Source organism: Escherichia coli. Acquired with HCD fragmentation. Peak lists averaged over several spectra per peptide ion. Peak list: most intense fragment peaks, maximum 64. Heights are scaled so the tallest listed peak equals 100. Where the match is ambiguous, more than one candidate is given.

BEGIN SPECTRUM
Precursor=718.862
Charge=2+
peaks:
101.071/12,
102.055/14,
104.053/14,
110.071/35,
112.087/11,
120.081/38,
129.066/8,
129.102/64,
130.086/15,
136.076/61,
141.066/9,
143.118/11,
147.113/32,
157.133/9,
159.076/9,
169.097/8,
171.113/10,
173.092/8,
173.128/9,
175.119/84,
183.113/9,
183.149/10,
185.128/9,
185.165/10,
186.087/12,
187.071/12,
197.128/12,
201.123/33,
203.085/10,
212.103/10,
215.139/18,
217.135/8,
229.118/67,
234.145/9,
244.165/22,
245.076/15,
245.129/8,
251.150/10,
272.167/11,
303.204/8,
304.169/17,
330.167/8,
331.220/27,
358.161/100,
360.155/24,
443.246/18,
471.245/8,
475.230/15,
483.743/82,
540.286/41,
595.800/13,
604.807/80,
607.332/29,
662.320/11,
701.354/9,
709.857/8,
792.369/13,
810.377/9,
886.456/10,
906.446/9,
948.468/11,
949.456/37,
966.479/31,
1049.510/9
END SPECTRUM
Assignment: IDEIPFDFERR
Confidence: near certain
PTMs: none
Explained intensity: 60%
Source protein: Magnesium-transporting ATPase, P-type 1 (mgtA, P0ABB8)
Position in protein: 440-450
Assignments:
- 102.055: E immonium
- 112.087: R-NH3 immonium
- 120.081: F immonium
- 175.119: y1+
- 201.123: a2+
- 217.135: int(PF-CO)
- 229.118: b2+
- 245.076: int(DE)
- 245.129: int(PF)
- 330.167: a3+
- 331.220: y2+
- 358.161: b3+
- 360.155: int(PFD)
- 443.246: a4+
- 471.245: b4+
- 475.230: y7-NH3++
- 483.743: y7++
- 540.286: y8++
- 595.800: y9-H2O++
- 604.807: y9++
- 607.332: y4+
- 662.320: y10++
- 709.857: precursor-H2O++
- 792.369: int(PFDFER)
- 948.468: y7-H2O+
- 949.456: y7-NH3+
- 966.479: y7+